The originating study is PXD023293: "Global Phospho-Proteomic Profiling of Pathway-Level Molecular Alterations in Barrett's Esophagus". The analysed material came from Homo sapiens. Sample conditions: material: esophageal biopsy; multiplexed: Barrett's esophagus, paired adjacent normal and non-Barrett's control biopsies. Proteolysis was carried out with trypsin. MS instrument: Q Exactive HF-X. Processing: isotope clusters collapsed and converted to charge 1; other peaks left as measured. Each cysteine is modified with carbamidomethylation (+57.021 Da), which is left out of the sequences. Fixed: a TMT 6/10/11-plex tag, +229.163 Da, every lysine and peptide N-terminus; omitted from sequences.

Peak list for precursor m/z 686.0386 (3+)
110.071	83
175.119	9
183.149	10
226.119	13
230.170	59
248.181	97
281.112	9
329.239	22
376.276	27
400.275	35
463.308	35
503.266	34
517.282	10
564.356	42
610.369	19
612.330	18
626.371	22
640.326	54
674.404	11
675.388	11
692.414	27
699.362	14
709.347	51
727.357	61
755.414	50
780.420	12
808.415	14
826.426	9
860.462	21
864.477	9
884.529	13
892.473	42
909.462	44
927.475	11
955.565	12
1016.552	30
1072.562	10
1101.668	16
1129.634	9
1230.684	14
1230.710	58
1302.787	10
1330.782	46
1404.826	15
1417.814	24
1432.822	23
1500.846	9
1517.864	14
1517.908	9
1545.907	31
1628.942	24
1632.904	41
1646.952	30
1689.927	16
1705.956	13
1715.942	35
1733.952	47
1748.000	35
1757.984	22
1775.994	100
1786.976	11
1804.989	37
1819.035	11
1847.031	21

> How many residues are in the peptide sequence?
Number of residues: 17.

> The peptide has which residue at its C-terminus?
R (arginine).

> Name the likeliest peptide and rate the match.
ASDHSVTLGVSYPQLPR
Chance of being right: 0.99
Alternatives: none found

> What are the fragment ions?
imm(H) 110.071, y1 175.119, whole tag 230.170, b3 503.266, y5 610.369, a4 612.330, b4 640.326, a5 699.362, b5-H2O 709.347, b5 727.357, b6-H2O 808.415, b6 826.426, y7 860.462, b7-H2O 909.462, b7 927.475, y9 1016.552, y10 1129.634, y11 1230.684

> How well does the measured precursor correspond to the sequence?
m/z (calc) = 686.0390; error = -0.6 ppm.